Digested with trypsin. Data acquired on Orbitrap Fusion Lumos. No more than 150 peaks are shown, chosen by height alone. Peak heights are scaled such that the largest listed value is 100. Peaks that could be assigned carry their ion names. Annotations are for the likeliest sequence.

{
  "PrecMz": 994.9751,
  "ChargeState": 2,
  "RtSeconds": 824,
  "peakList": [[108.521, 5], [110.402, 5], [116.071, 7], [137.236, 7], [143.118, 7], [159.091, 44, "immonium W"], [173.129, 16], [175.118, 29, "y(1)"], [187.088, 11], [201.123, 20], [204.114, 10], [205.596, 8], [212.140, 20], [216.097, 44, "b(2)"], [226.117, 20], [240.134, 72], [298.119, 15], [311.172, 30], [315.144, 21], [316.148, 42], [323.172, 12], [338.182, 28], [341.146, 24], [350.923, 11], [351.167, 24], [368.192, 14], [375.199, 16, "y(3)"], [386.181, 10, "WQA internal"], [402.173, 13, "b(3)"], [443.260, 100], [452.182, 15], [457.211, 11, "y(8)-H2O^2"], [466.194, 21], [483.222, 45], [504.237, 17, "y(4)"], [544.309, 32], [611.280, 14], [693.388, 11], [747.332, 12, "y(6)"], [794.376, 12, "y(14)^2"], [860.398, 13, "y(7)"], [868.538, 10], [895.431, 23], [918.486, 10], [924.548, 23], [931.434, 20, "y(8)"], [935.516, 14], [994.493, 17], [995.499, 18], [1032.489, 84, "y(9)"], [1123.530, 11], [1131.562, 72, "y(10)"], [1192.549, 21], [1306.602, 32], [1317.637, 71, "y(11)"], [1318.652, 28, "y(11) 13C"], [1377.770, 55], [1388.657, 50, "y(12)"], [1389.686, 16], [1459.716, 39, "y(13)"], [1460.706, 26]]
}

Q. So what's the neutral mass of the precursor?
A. 1987.936 Da = 2 × (m/z − 1.00728).

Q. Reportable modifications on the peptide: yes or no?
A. No modifications to list.

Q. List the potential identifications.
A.
- SQWQAAWVTALNEEAER 99%

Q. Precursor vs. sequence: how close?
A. The mass error is -1.6 ppm, as the calculated m/z is 994.9767.

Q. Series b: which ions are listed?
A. b2 and b3.

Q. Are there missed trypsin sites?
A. None.

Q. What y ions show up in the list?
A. y1, y3, y4, y6, y7, y8, y9, y10, y11, y12, y13 and y14.